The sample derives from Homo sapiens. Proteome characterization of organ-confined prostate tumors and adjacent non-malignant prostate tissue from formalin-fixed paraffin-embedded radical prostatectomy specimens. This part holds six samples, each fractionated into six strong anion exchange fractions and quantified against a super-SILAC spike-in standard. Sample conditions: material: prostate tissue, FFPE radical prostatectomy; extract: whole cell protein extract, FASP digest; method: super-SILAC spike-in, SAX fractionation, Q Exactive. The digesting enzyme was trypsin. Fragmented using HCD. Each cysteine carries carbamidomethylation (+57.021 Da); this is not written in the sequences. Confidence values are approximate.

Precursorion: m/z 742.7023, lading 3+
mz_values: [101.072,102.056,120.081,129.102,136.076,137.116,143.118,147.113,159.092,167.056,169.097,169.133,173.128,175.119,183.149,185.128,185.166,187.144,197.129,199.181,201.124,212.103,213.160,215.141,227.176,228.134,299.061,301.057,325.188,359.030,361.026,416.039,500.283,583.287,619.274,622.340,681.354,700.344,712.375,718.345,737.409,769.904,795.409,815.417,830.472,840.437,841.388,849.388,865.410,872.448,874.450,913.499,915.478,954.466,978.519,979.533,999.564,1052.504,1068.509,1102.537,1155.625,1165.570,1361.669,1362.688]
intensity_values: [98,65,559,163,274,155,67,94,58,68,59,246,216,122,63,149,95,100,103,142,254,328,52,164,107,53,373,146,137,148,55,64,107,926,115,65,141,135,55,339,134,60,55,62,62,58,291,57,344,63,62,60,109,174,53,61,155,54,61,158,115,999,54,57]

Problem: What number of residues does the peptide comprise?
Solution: It contains 18 residues.

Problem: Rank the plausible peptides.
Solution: TM(ox)EQIVFPVPNICEYLTR
Certainty: 0.99

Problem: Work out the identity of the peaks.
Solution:
175.119 y1+
681.354 y5+
841.388 y6+
954.466 y7+
1068.509 y8+
1165.570 y9+
583.287 y9++
1361.669 y11+
619.274 b5+
718.345 b6+
865.410 b7+
795.409 y13-H2O++
700.344 b6-H2O+
169.133 internal-PV-CO
185.166 internal-IV-CO
187.144 internal-LT-CO
197.129 internal-PV
212.103 internal-PN
213.160 internal-IV
215.141 internal-LT
228.134 internal-NI
325.188 internal-PNI
101.072 Imm-Q
102.056 Imm-E
120.081 Imm-F
136.076 Imm-Y

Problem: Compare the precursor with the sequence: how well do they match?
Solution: The error is -0.4 ppm, given a calculated m/z of 742.7026.

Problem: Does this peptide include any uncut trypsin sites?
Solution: No, none.

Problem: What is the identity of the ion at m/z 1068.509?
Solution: What appears at m/z 1068.509 is y8+, namely the last 8 residues (NICEYLTR), charge 1+.